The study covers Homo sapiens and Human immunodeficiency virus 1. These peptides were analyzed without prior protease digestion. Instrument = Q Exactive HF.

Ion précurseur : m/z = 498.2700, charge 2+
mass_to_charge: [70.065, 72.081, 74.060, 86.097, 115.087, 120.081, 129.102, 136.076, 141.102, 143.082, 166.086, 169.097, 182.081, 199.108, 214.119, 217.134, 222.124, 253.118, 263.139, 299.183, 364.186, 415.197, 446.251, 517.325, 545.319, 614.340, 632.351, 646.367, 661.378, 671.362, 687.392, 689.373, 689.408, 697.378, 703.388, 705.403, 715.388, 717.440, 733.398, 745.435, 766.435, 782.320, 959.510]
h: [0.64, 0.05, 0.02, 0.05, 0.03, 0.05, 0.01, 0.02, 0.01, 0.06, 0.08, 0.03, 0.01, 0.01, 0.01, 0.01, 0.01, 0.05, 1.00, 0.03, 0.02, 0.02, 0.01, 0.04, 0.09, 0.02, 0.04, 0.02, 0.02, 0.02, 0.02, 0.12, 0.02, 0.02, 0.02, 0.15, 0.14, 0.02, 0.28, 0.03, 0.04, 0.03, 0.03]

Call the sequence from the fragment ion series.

Taking the precursor at m/z 498.2700 with its charge of 2+, we get a neutral mass of 994.525 Da.

The y-ion series, read from the C-terminus, with a start of 19.018 (water plus a proton):
y1 166.086: +147.068 = F
y2 263.139: +97.053 = P
y3 364.186: +101.047 = T
MH+ minus the last y ion: 631.35 = an open gap

Take a proton (1.007) as the start and read the b series from the N-terminus:
b2 143.082: +142.075 = a gap consistent with A + A
b3 299.183: +156.101 = R
b4 446.251: +147.068 = F
b5 545.319: +99.068 = V
b6 632.351: +87.032 = S
b7 733.398: +101.047 = T
MH+ - H2O - last b ion: 244.12 = a gap that could be F + P, or L/I + M

Putting the steps together: (142.075 Da)RFVSTPF. This is not a full sequence.

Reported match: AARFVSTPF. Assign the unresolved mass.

Gap 142.075 -> AA (142.074)
The peptide's calculated mass is 994.524 Da.

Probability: 0.99
Ion assignments: imm. P = 70.065, imm. V = 72.081, imm. T = 74.060, a2 = 115.087, imm. F = 120.081, b2 = 143.082, y1 = 166.086, internal-TP = 199.108, y2 = 263.139, b3 = 299.183, y3 = 364.186, b4 = 446.251, a5 = 517.325, b5 = 545.319, b6-H2O = 614.340, b6 = 632.351, a7 = 705.403, b7-H2O = 715.388, b7 = 733.398